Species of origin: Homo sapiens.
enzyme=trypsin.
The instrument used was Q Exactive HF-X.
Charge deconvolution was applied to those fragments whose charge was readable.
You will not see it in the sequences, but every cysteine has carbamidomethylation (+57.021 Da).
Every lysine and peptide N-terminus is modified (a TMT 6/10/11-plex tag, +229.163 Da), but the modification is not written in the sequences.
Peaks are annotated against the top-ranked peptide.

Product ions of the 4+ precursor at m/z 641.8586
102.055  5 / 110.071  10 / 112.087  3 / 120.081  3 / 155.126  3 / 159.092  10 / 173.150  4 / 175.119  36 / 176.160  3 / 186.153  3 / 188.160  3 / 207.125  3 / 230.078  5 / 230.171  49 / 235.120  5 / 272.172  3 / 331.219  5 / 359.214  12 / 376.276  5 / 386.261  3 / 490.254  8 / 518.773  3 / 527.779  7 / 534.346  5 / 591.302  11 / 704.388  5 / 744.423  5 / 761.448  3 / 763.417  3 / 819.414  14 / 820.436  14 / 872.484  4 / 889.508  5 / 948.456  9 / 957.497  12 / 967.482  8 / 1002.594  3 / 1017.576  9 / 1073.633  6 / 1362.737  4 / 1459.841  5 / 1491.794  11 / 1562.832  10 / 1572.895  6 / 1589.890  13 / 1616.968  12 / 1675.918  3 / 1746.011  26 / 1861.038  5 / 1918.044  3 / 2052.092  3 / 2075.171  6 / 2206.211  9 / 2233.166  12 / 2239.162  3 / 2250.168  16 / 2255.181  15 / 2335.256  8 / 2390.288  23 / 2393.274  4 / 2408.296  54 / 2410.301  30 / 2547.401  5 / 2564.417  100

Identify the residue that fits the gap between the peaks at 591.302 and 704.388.
The difference is 113.086, which corresponds to leucine or isoleucine (L/I), residue mass 113.084.

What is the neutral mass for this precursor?
It is 2563.405 Da, since (m/z − 1.00728) × 4 gives that value.

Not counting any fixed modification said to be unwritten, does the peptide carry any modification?
No, there is none to report.

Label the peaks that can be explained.
y1 +R at 175.119 | y4 +NKD at 761.448 | y5 +Q at 889.508 | y6 +I at 1002.594 | y7 +A at 1073.633 | y9 +WK at 1616.968 | y10 +E at 1746.011 | y11 +D at 1861.038 | y13 +TL at 2075.171 | y14 +M at 2206.211 | b1 +E at 359.214 | b2 +M at 490.254 | b3 +T at 591.302 | b4 +L at 704.388 | b5 +D at 819.414 | b6 +E at 948.456 | b8 +WK at 1491.794 | b9 +A at 1562.832 | b10 +I at 1675.918 | b14 at 2390.288 | y4-NH3 at 744.423 | y5-NH3 at 872.484 | a1 at 331.219 | precursor at 2564.417 | immonium E at 102.055 | immonium R-NH3 at 112.087 | immonium W at 159.092 | cleaved tag at 230.171

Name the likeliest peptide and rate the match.
EMTLDEWKAIQNKDR
Reliability: 99%

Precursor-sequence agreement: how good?
theoretical_mz=641.8582; error=+0.6 ppm.

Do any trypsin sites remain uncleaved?
2, C-terminal to K8 and K13.